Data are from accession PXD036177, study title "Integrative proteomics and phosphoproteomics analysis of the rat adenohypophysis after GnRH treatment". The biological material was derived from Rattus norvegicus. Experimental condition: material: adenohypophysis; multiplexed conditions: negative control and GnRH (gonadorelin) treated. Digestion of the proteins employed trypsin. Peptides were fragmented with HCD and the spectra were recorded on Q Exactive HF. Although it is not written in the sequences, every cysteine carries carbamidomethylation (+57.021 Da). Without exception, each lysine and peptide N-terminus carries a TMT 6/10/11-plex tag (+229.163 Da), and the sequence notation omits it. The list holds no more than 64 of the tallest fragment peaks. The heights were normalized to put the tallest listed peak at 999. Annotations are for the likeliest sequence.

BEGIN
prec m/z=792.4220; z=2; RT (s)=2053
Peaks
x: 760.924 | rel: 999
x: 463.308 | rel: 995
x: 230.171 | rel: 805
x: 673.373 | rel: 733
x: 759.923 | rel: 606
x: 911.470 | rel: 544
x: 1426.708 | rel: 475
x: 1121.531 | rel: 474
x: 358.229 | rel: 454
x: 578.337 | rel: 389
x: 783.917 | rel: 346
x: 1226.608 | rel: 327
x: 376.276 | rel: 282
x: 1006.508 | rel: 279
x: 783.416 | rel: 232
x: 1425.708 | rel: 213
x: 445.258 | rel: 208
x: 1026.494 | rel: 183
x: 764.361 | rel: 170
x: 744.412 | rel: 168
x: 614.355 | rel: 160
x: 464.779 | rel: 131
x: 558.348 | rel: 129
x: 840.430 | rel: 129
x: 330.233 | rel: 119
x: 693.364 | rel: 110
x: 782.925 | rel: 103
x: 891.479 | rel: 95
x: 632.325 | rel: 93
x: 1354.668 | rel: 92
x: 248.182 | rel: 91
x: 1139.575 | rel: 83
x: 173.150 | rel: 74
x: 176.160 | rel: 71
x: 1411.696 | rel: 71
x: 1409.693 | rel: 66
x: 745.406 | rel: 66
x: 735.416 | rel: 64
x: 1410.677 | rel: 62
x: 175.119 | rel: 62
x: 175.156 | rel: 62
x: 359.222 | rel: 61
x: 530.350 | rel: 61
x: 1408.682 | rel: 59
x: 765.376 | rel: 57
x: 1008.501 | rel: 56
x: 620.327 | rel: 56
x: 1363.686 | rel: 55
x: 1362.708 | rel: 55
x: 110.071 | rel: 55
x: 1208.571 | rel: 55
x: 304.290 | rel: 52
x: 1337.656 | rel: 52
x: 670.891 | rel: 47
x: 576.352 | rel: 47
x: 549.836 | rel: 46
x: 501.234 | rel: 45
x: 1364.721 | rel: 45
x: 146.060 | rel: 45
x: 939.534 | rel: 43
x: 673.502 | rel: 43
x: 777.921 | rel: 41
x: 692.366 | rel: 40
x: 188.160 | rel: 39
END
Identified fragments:
  376.276 y1 +K
  463.308 y2 +S
  578.337 y3 +D
  693.364 y4 +D
  840.430 y5 +F
  911.470 y6 +A
  1026.494 y7 +D
  1139.575 y8 +L
  1226.608 y9 +S
  358.229 b1 +Q
  445.258 b2 +S
  558.348 b3 +L
  673.373 b4 +D
  744.412 b5 +A
  891.479 b6 +F
  1006.508 b7 +D
  1121.531 b8 +D
  1208.571 b9 +S
  330.233 a1
  530.350 a3
  783.416 parent-H2O^2
  783.917 parent-NH3^2
  230.171 tag ion
Leading candidate: QSLDAFDDSK
Est. probability: 0.99
Explained intensity: 60% | Species: Rattus norvegicus | Order not fixed by the main ion series: none